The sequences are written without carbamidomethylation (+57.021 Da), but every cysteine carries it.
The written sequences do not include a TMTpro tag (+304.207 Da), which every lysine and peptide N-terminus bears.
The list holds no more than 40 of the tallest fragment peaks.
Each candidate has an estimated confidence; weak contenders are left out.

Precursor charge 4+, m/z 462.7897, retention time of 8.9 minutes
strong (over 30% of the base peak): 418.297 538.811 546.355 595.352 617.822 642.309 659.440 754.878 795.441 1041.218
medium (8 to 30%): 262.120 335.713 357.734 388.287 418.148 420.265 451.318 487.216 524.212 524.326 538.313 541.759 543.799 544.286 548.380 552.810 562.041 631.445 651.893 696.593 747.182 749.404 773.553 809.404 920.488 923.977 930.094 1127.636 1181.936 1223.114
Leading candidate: LAGIIN(-17.03)FQRPK
Assignment confidence: 0.45
Other possibilities: LAGIINFQ(-17.03)RPK - 0.25
Measured neutral mass: 1847.130 Da
Fragment ions for the first candidate:
- b1, 418.297
- y1, 451.318
- y6++, 538.811
- b3, 546.355
- y7++, 595.352
- a4, 631.445
- y8++, 651.893
- b4, 659.440
- b8-NH3, 1127.636

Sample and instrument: This sample is of Homo sapiens origin. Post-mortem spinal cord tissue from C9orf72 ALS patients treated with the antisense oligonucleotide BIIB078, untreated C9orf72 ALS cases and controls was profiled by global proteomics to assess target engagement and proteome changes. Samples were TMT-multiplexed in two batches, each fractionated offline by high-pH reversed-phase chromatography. Recorded for this sample: run type: fraction series; material: spinal cord tissue; extract: high-pH reversed-phase peptide fraction; fraction: 55. Enzymatic digestion was performed using trypsin. Which instrument and fragmentation? Orbitrap Astral and HCD.